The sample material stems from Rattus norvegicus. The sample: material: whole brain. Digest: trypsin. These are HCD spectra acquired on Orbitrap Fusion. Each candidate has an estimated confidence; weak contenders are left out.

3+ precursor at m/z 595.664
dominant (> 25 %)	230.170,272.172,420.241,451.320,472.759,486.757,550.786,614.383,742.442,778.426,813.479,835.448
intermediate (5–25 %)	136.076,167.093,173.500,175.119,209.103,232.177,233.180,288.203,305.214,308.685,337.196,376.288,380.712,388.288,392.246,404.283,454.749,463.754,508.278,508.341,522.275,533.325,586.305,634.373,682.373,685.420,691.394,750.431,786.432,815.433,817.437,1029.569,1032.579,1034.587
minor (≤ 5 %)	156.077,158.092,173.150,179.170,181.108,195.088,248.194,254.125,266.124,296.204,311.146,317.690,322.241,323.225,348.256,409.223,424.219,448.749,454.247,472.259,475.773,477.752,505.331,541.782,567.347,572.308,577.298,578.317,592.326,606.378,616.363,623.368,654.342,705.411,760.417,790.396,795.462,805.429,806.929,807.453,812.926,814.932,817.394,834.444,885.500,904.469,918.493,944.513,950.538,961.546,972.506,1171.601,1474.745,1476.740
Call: (+304.21)-DLTGSGHAGAYK(+304.21)
Match confidence: confident
PTMs: a TMTpro tag on the N-terminus and a TMTpro tag on K12
Molecular formula: C66[13C]14H127N17[15N]4O24
Calculated mass: 1783.9714 Da
Intensity explained: 60%
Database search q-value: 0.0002
Neutral mass: 1783.970 Da
Fragment assignments: 136.076 imm(Y); 167.093 GH-CO internal; 181.108 HA-CO internal; 195.088 GH internal; 209.103 HA internal; 266.124 GHA internal; 305.214 cleaved tag; 392.246 a(1); 420.241 b(1); 451.320 y(1); 475.773 y(6)++; 477.752 b(7)-H2O++; 486.757 b(7)++; 505.331 a(2); 522.275 b(8)++; 533.325 b(2); 541.782 b(9)-H2O++; 550.786 b(9)++; 577.298 b(10)-H2O++; 586.305 b(10)++; 606.378 a(3); 614.383 y(2); 616.363 b(3)-H2O; 634.373 b(3); 685.420 y(3); 691.394 b(4); 742.442 y(4); 750.431 a(5); 760.417 b(5)-H2O; 778.426 b(5); 807.453 a(6); 813.479 y(5); 817.437 b(6)-H2O; 835.448 b(6); 944.513 a(7); 950.538 y(6); 972.506 b(7); 1171.601 b(10)